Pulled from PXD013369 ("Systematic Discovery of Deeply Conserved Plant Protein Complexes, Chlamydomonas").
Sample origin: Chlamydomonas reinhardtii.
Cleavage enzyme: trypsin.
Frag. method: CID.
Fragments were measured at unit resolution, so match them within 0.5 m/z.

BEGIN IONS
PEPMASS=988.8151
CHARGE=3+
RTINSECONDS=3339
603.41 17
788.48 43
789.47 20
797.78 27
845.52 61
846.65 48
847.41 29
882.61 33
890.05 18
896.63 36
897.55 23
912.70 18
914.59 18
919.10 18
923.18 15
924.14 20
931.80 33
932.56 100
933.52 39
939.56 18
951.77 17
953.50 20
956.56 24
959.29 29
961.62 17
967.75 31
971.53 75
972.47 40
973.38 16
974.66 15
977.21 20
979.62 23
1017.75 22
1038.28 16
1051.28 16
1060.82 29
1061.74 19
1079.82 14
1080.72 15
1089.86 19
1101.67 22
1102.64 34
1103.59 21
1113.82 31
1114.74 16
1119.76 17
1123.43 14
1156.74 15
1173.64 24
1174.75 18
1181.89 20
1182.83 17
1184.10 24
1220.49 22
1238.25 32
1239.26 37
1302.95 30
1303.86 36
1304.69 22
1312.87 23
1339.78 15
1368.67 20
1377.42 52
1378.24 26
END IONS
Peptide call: TILDKYDEEEEEVVVAIGSGGQLEADR - probable, 90%
Bonds covered: 9 of 26
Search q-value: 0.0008
Source protein: SART-1 family protein (CHLRE_03g156100v5, A0A2K3DW25)
Residues: 225-251
Order not fixed by the main ion series: T1-V13, I17-G18, G21-Q22, A25-R27
Marked peaks: 932.56 -> y9, 845.52 -> y8, 788.48 -> y7, 933.52 -> y9 13C, 896.63 -> b15++, 1102.64 -> y11, 931.80 -> b16++, 1238.25 -> b23++, 1302.95 -> b24++, 1060.82 -> b19++, 797.78 -> b13++, 1173.64 -> y12, 979.62 -> b17-H2O++, 1103.59 -> y11 13C, 789.47 -> y7 13C, 1181.89 -> b22++, 1174.75 -> y12 13C, 603.41 -> y5, 923.18 -> b16-H2O++